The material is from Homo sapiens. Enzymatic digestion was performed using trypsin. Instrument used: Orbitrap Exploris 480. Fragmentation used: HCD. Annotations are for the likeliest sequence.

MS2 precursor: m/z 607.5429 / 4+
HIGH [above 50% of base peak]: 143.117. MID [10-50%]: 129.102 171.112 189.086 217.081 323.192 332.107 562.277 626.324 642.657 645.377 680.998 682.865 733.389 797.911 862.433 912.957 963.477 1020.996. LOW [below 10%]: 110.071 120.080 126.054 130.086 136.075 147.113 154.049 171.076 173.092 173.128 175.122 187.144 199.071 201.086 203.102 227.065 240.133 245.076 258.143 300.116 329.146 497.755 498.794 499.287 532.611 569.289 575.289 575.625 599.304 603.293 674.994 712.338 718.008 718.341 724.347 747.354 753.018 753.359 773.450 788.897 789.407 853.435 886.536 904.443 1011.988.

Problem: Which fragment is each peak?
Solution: 645.38 is y6, 323.19 is y6++, 497.76 is y9++ +SFD, 562.28 is y10++ +E, 626.32 is y11++ +K, 682.87 is y12++ +L, 733.39 is y13++ +T, 797.91 is y14++ +E, 862.43 is y15++ +E, 575.29 is y15+++, 912.96 is y16++ +T, 963.48 is y17++ +T, 642.66 is y17+++, 1021.00 is y18++ +D, 681.00 is y18+++, 753.02 is y20+++ +SE, 171.11 is b2 +GL, 258.14 is b3 +S, 788.90 is y14-H2O++, 853.44 is y15-H2O++, 904.44 is y16-NH3++, 1011.99 is y18-H2O++, 240.13 is b3-H2O, 143.12 is a2, 603.29 is precursor-NH3++++, 189.09 is SE-CO internal, 199.07 is SE-H2O internal, 203.10 is TT internal, 217.08 is SE internal, 227.07 is ED-H2O internal, 245.08 is ED internal, 332.11 is SED internal, 120.08 is Imm-F, 575.63 is y15+++ isotope, 753.36 is y20+++ isotope

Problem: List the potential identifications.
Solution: GLSEDTTEETLKESFDGSVRAR
Confidence: 0.99